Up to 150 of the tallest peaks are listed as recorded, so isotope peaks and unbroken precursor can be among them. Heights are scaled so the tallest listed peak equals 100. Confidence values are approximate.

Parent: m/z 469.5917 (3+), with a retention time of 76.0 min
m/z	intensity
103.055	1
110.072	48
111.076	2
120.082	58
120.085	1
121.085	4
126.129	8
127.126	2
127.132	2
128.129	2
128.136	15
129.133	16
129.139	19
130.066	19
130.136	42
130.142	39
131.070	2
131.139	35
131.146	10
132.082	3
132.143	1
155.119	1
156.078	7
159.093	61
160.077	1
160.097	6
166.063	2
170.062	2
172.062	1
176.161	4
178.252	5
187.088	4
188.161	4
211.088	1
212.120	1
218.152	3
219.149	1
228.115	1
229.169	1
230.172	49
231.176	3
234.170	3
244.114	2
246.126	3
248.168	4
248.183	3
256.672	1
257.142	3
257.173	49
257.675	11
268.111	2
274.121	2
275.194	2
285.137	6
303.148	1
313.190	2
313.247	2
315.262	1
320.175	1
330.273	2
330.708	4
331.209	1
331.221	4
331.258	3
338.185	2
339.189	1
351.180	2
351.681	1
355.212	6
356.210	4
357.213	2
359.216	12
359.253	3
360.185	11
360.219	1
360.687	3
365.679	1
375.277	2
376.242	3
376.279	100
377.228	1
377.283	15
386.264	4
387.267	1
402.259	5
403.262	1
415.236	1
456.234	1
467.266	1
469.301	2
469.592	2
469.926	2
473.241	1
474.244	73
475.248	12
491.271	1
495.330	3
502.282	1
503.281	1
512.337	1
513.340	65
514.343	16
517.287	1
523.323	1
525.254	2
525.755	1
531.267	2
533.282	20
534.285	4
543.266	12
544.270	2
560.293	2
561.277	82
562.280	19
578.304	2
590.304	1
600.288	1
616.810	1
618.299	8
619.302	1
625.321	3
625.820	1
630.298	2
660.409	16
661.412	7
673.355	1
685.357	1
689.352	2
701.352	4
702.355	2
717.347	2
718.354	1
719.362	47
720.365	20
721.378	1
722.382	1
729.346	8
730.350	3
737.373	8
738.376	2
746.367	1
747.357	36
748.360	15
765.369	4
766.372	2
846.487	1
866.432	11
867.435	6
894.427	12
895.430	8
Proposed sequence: [TMT6plex]-EDSWFHK[TMT6plex]
How sure: 99%
Mods: a TMT 6/10/11-plex tag on the N-terminus and a TMT 6/10/11-plex tag on K7 | Chemical formula: C60[13C]8H97N13[15N]2O17 | Calculated mass: 1405.7396 Da | Explained intensity: 84% | Cleavages seen: 6 of 6 | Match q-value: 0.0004 | Protein match: 3-chloro-4-hydroxyphenylacetate reductive dehalogenase (cprA, P81594) | Location: 393-399 | Observed mass: 1405.753 Da
Labelled peaks:
376.279 → y1
513.340 → y2
257.173 → y2++
660.409 → y3
330.708 → y3++
846.487 → y4
467.266 → y5++
359.216 → b1
474.244 → b2
561.277 → b3
747.357 → b4
894.427 → b5
359.253 → y1-NH3
495.330 → y2-H2O
415.236 → y4-NH3++
456.234 → b2-H2O
543.266 → b3-H2O
729.346 → b4-H2O
331.221 → a1
533.282 → a3
719.362 → a4
866.432 → a5
469.592 → precursor+++
246.126 → internal SW-CO
257.142 → internal FH-CO
274.121 → internal SW
285.137 → internal FH
110.072 → immonium H
120.082 → immonium F
159.093 → immonium W
230.172 → whole tag
126.129 → tag reporter
127.126 → tag reporter
127.132 → tag reporter
128.129 → tag reporter
128.136 → tag reporter
129.133 → tag reporter
129.139 → tag reporter
130.136 → tag reporter
130.142 → tag reporter
131.139 → tag reporter
131.146 → tag reporter
111.076 → immonium H M+1
121.085 → immonium F M+1
132.143 → tag reporter M+1
160.097 → immonium W M+1
231.176 → whole tag M+1
257.675 → y2++ M+1
331.209 → y3++ M+1
360.219 → b1 M+1
377.283 → y1 M+1
469.926 → precursor+++ M+1
475.248 → b2 M+1
514.343 → y2 M+1
534.285 → a3 M+1
544.270 → b3-H2O M+1
562.280 → b3 M+1
661.412 → y3 M+1
720.365 → a4 M+1
730.350 → b4-H2O M+1
748.360 → b4 M+1
867.435 → a5 M+1
895.430 → b5 M+1

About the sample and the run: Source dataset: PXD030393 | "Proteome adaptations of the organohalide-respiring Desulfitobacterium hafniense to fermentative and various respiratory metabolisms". The sample analysed here came from Desulfitobacterium hafniense DCB-2. Sample details: strain: DCB-2; material: cells; extract: OFF-Gel peptide fraction; fraction: 06. enzyme=trypsin. Spectra were recorded on Orbitrap Fusion Lumos using HCD fragmentation.